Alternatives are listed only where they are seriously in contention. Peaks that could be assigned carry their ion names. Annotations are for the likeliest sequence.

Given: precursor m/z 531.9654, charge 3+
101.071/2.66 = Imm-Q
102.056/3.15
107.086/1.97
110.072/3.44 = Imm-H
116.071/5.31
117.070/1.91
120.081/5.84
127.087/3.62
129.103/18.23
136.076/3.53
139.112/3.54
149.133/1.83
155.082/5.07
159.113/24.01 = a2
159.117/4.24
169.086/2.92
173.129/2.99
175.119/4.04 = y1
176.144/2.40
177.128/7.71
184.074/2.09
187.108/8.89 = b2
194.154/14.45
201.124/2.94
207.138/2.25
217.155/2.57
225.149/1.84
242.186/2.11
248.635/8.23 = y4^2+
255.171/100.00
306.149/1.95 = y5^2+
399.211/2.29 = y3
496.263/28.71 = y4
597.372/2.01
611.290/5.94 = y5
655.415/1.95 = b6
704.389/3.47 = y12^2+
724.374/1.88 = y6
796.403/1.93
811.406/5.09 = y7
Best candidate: SVLKNLQSLDPSHR
Confidence in the match: 99%
PTMs: none
Molecular formula: C68H116N22O22
Calculated monoisotopic mass: 1592.8635 Da
Backbone bonds with an ion: 8 of 13
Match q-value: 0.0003
Protein's organism: Mus musculus

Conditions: The biological material was derived from Mus musculus. Conditions of this sample: material: brain; strain: C57BL/KS; genotype: Lepr db/+; health: lean control; time: age 15 weeks. Which protease was used? None; the peptides were measured undigested. Ions fragmented via HCD.